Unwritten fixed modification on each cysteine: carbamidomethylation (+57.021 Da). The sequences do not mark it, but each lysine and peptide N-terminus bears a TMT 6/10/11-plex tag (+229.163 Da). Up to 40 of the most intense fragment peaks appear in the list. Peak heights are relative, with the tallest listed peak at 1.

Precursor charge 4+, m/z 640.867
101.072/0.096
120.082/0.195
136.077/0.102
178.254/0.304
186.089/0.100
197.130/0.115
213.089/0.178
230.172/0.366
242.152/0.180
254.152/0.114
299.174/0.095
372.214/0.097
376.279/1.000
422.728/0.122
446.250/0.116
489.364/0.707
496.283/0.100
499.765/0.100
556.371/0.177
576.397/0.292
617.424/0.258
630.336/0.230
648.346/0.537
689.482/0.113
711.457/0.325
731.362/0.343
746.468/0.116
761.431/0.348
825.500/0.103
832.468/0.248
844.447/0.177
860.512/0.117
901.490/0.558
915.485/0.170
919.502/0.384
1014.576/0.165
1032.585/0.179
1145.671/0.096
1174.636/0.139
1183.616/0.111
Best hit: TDTTLASLIQIGQENEQLK
Posterior probability: 99%
Formula: C105[13C]8H192N26[15N]2O38 | Theoretical neutral mass: 2559.4161 Da | Cleavages seen: 13 of 18 | Protein: DUF881 domain-containing protein (Dhaf_0147, B8FZD2) | Species: Desulfitobacterium hafniense | Neutral mass: 2559.439 Da | Order taken from the database: T1-D2, Q10-I11, G12-E14
Ion assignments: 376.279 [y1+]; 489.364 [y2+]; 901.490 [b7-H2O+]; 648.346 [b4+]; 919.502 [b7+]; 230.172 [tag ion]; 761.431 [b5+]; 617.424 [y3+]; 832.468 [b6+]; 630.336 [b4-H2O+]; 242.152 [internal IQ]; 1032.585 [b8+]; 1014.576 [b8-H2O+]; 1174.636 [y8+]; 860.512 [y5+]; 446.250 [b2+]; 746.468 [y4+]; 186.089 [internal GQ]; 1145.671 [b9+]; 101.072 [imm. Q]; 299.174 [internal QIG]

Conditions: Sample organism: Desulfitobacterium hafniense DCB-2. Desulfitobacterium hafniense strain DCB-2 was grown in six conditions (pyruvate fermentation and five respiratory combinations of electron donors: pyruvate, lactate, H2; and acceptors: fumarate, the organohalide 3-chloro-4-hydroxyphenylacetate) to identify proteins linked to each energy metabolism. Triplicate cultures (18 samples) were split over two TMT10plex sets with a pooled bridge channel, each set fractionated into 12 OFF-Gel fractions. Experimental condition: strain: DCB-2; material: cells; extract: OFF-Gel peptide fraction; fraction: 01. The digesting enzyme was trypsin. Run on Orbitrap Fusion Lumos, fragmented with HCD.